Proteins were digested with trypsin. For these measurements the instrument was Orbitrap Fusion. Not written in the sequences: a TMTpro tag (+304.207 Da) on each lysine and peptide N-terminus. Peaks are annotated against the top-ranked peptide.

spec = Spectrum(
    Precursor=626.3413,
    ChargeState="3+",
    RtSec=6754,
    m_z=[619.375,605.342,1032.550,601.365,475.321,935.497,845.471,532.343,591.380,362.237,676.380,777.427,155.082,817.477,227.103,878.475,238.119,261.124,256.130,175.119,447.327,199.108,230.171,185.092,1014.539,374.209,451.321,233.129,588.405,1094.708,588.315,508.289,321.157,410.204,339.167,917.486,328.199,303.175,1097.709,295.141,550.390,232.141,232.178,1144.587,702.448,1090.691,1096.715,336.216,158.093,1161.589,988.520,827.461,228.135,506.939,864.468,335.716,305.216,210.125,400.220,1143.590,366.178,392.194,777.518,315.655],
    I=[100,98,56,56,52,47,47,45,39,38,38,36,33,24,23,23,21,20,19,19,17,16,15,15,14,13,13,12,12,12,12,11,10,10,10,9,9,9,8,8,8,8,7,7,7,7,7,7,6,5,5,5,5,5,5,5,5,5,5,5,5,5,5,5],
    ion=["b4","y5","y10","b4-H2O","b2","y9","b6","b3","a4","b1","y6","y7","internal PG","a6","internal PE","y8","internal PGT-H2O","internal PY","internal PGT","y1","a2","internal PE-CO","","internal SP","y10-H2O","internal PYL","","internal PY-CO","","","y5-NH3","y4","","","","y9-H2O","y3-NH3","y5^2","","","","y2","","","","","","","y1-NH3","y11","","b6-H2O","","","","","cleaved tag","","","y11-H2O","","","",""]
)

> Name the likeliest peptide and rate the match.
GLGSPEPGTTAPYLGR
Confidence: 99%
Other possibilities: none

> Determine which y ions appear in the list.
y1, y2, y4, y5, y6, y7, y8, y9, y10 and y11.

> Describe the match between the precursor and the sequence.
The calculated m/z comes out at 626.3411, for an error of +0.3 ppm.

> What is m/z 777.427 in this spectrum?
m/z 777.427 represents y7, namely the last 7 residues (TAPYLGR), charge 1+.

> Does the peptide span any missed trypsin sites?
Count: 0.